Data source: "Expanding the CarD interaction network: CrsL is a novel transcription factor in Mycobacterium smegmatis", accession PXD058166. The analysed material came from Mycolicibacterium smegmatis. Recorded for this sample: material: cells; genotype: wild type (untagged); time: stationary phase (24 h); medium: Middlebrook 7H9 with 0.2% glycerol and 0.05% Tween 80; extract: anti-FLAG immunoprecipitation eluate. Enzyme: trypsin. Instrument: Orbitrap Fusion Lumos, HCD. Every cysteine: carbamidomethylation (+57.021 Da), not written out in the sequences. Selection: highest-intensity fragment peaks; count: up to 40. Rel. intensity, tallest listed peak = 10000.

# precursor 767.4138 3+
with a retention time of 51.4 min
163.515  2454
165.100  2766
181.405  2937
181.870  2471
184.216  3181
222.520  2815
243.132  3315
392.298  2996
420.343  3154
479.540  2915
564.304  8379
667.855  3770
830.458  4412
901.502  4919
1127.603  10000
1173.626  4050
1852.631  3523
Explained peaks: [(564.304, "y11(2+)"), (830.458, "y8"), (901.502, "y9"), (1127.603, "y11"), (1173.626, "b11")]
Putative peptide: VVDRFVAGETVPEALDATAALR (0.60); else anything else (0.40)
Precursor neutral mass: 2299.220 Da